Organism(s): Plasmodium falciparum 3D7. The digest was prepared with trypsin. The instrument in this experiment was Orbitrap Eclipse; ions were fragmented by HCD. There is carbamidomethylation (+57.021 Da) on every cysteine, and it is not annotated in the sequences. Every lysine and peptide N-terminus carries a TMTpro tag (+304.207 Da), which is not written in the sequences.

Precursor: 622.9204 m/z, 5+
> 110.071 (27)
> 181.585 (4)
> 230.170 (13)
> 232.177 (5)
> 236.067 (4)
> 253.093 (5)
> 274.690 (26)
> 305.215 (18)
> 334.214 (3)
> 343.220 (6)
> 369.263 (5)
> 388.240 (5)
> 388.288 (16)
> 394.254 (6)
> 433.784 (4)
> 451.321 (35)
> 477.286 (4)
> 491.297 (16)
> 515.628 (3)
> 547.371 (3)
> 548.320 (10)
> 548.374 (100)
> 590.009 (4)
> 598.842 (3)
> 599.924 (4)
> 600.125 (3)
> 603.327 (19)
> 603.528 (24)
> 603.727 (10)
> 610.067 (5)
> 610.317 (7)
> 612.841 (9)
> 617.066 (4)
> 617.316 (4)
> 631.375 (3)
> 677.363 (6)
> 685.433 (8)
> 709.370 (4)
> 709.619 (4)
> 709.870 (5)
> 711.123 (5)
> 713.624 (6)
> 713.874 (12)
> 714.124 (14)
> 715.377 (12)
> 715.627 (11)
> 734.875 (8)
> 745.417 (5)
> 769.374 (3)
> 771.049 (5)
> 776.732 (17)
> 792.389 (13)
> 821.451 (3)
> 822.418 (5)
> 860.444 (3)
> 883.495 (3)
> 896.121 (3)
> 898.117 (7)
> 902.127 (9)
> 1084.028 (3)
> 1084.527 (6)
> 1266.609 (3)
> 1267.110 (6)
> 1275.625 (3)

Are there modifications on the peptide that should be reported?
Yes (phosphorylation on T11).

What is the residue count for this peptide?
It contains 15 residues.

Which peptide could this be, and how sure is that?
  KEDNEEDDNKT[+79.9663]DHPK	near certain, 99%

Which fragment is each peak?
451.32 is y1, 548.37 is y2, 274.69 is y2 2+, 685.43 is y3, 343.22 is y3 2+, 369.26 is b1 2+, 433.78 is b2 2+, 491.30 is b3 2+, 548.32 is b4 2+, 612.84 is b5 2+, 677.36 is b6 2+, 734.88 is b7 2+, 792.39 is b8 2+, 771.05 is b11 3+, 883.50 is y5-H3PO4, 603.33 is prec-H3PO4 5+, 253.09 is internal DH, 110.07 is immonium H, 305.22 is cleaved tag, 603.53 is prec-H3PO4 5+ M+1, 603.73 is prec-H3PO4 5+ M+2